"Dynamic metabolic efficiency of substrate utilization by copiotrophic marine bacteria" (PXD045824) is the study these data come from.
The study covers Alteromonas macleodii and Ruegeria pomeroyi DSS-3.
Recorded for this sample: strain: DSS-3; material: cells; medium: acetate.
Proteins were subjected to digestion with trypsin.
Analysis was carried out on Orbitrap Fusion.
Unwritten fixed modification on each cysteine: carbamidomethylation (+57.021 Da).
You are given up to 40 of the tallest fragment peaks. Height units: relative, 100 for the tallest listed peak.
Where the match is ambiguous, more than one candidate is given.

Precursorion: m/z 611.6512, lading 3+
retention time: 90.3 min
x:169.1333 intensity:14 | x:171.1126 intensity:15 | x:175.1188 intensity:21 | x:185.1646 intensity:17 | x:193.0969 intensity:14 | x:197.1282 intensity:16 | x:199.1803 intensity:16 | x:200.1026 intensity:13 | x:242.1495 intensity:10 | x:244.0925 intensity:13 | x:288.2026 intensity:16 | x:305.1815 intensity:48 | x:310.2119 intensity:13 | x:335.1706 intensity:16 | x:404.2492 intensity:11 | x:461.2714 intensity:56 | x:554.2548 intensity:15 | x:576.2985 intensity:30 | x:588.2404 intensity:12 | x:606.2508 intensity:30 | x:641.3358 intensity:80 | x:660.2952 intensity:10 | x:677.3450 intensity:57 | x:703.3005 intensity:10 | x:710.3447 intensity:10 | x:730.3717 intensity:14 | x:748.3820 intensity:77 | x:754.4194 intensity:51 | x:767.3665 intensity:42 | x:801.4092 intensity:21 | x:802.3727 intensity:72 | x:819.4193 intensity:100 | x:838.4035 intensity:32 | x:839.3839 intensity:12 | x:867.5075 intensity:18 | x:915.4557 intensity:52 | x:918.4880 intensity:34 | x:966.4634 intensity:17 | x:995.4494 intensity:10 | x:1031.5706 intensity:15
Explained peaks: {"819.4193": "y9", "748.3820": "y8", "802.3727": "b8", "677.3450": "y7", "461.2714": "y5", "915.4557": "b9", "305.1815": "y3", "918.4880": "y10", "576.2985": "y6", "606.2508": "b6", "801.4092": "y9-18", "197.1282": "internal-PV", "171.1126": "internal-VA", "1031.5706": "y11", "169.1333": "internal-PV-28", "730.3717": "y8-18", "244.0925": "internal-QD", "310.2119": "internal-PVL", "200.1026": "b3", "588.2404": "b6-18", "404.2492": "y4", "242.1495": "internal-VAA", "703.3005": "b7"}
Top candidate: AAGYQDPVLVAATDGVGTK, very high
Modified residues: none
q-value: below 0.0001
Protein: Phosphoribosylformylglycinamidine cyclo-ligase (purM, Q5LRF9)
Species: Ruegeria pomeroyi
Neutral mass: 1831.932 Da
Order taken from the database: A1-G3, Y4-D6, G17-K19
Likely also present: RAGAVADILQAGGVTYDR (3+, m/z 611.66): y1 175.1188, y4 554.2548, b7 641.3358, y6 710.3447, b8 754.4194, y7 767.3665, y8 838.4035, b9 867.5075, y9 966.4634